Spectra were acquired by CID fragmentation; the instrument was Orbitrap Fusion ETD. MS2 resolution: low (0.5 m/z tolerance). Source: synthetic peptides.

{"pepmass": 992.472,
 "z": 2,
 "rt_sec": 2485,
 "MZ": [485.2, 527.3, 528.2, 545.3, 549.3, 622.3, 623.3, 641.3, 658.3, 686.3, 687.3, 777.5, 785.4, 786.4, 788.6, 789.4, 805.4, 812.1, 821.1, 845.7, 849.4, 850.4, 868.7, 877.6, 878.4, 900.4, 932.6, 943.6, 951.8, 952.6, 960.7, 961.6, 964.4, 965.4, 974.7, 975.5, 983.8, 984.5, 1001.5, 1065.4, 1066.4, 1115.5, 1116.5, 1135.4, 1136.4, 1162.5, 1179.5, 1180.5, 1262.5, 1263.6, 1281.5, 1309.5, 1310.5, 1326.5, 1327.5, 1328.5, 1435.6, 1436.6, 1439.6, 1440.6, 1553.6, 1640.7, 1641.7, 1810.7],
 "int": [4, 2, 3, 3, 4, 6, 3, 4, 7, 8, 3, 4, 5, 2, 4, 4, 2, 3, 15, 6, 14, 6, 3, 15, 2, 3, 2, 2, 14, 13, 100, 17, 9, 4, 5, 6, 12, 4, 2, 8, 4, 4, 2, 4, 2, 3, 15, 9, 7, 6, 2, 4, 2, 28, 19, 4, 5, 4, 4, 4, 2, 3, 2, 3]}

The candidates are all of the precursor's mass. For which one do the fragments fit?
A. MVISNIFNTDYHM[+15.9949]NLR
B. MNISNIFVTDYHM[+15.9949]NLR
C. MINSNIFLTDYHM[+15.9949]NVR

Candidate A.

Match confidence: very strong, 99%
What each peak is: 1326.5 y10, 1327.5 y10 M+1, 821.1 y13^2, 877.6 y14^2, 1179.5 y9, 849.4 y6, 983.8 parent-H2O^2, 1180.5 y9 M+1, 964.4 y7, 1065.4 y8, 686.3 y5, 658.3 b6, 850.4 y6 M+1, 1435.6 b12, 1309.5 y10-NH3, 1066.4 y8 M+1, 641.3 b6-NH3, 1439.6 y11, 549.3 y4, 1436.6 b12 M+1, 1440.6 y11 M+1, 965.4 y7 M+1, 1135.4 b10, 528.2 b5-NH3, 545.3 b5, 1640.7 y13, 687.3 y5 M+1, 1162.5 y9-NH3, 1641.7 y13 M+1, 1310.5 y10-NH3 M+1, 1553.6 y12, 527.3 b5-H2O, 805.4 b7, 1281.5 b11-NH3, 1136.4 b10 M+1